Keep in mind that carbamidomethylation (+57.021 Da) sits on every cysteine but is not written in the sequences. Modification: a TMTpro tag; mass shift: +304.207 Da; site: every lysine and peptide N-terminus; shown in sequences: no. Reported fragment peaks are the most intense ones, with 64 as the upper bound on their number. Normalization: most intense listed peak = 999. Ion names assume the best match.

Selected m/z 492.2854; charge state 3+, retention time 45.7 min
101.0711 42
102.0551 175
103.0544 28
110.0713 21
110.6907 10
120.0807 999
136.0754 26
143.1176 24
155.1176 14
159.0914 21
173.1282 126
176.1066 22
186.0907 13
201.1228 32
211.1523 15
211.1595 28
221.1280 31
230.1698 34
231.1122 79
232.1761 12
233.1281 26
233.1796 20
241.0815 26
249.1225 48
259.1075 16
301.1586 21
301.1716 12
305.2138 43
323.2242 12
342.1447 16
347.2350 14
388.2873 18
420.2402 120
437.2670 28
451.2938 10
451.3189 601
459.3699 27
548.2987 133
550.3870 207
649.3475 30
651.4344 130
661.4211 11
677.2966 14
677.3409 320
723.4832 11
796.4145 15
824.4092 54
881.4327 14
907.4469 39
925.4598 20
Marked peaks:
101.0711  immonium Q
102.0551  immonium E
120.0807  immonium F
173.1282  internal TV-CO
201.1228  internal TV
221.1280  internal FT-CO
231.1122  internal FT-H2O
249.1225  internal FT
305.2138  tag ion
420.2402  b1
451.3189  y1
548.2987  b2
550.3870  y2
649.3475  a3
651.4344  y3
677.3409  b3
796.4145  a4
824.4092  b4
907.4469  b5-H2O
925.4598  b5
Leading candidate: DQEFTVK (0.99)
PTMs: only the fixed ones
Chemical formula: C54[13C]14H109N11[15N]4O20
Calculated mass: 1473.8324 Da
Intensity explained: 85%
Backbone bonds with an ion: 6 of 6
Protein match: Filamin-A (FLNA, P21333)
Taxon: Homo sapiens
Observed mass: 1473.834 Da
Stretches of unproven order: none

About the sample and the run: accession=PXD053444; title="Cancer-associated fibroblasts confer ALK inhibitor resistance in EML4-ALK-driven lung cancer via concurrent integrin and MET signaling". Organism(s): Homo sapiens. Sample conditions: run type: fraction series; extract: whole proteome (no phospho-enrichment); tmt channels: vehicle (DMSO) or ALK inhibitor (AL1), monoculture or coculture with fibroblasts, 4 replicates each; fraction: 11. The digestion used trypsin. Instrument = Q Exactive; fragmentation = HCD.